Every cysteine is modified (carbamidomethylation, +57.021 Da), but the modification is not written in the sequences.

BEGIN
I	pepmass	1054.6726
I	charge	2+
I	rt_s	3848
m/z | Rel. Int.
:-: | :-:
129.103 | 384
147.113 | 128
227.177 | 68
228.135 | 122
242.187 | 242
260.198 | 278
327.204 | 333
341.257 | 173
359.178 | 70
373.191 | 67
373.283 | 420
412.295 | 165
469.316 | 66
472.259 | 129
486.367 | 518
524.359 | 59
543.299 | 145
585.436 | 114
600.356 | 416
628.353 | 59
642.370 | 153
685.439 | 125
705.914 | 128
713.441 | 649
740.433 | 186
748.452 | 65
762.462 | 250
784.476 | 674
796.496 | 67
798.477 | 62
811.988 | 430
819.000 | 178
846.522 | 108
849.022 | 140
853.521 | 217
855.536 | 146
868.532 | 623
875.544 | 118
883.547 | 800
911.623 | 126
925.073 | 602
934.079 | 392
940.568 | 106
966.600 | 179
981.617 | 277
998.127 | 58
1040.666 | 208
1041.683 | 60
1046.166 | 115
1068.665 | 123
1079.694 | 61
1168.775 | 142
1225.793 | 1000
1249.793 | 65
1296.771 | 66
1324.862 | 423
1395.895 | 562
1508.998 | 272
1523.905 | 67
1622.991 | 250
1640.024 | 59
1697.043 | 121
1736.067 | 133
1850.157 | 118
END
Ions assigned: y1 +K (147.11) | y2 +L (260.20) | y3 +L (373.28) | y4 +L (486.37) | y5 +V (585.44) | y9 (1040.67) | y10 +K (1168.78) | y11 +G (1225.79) | y12 +V (1324.86) | y13 +A (1395.90) | y15 +ML (1640.02) | y16 +G (1697.04) | y16^2 (849.02) | y18^2 +VA (934.08) | y19^2 +K (998.13) | b2 +LK (242.19) | b3 +V (341.26) | b4 +A (412.30) | b5 +G (469.32) | b6 +M (600.36) | b7 +L (713.44) | b8 +A (784.48) | b9 +V (883.55) | b10 +G (940.57) | b11 +K (1068.67) | b13 +EV (1296.77) | b14^2 +N (705.91) | b15 +L (1523.91) | b15^2 (762.46) | b16^2 +V (811.99) | b17 +L (1736.07) | b17^2 (868.53) | b18^2 +L (925.07) | b19^2 +L (981.62) | y1-18 (129.10) | y17-18^2 (875.54) | parent-17^2 (1046.17) | internal LL (227.18) | internal NL (228.14) | internal VNL (327.20) | internal VAGM (359.18) | internal AGML (373.19)
Top hit: LKVAGMLAVGKEVNLVLLLK
How sure: almost certain
Mods: none | Calculated mass: 2107.3167 Da | Taxon: Homo sapiens

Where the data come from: Source species: Homo sapiens. Protease used: trypsin. The fragmentation method was HCD.